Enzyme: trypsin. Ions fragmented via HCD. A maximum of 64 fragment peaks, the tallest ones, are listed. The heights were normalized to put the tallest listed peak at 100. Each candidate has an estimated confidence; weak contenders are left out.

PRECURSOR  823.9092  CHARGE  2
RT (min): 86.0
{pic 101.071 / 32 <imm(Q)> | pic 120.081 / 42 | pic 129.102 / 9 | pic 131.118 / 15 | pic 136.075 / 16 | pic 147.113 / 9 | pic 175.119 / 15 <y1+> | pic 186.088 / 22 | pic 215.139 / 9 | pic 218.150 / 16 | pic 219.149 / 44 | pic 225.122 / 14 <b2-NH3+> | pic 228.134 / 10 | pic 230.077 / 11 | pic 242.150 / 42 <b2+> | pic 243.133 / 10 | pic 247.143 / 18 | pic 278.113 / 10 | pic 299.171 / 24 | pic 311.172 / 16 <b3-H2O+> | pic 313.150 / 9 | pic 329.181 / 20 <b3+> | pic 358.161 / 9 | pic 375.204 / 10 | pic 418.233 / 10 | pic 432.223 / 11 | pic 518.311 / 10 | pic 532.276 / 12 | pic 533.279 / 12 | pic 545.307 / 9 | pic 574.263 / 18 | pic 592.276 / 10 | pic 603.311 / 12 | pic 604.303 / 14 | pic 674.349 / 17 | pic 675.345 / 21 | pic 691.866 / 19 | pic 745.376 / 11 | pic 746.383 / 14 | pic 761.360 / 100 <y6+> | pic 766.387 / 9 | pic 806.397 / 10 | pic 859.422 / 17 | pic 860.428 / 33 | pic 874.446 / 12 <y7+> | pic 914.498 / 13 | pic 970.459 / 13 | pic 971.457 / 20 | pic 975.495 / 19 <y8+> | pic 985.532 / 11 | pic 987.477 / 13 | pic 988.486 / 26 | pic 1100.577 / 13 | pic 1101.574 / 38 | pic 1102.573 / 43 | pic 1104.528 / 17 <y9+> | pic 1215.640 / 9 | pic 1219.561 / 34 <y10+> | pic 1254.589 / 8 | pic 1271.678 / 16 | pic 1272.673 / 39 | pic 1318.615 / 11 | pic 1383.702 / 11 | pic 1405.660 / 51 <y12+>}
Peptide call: IQSVDETIPTLC(+57.02)DR, secure, 99%
Formula: C68H115N19O26S
Error: +3.5 ppm
Bond coverage: 8 of 13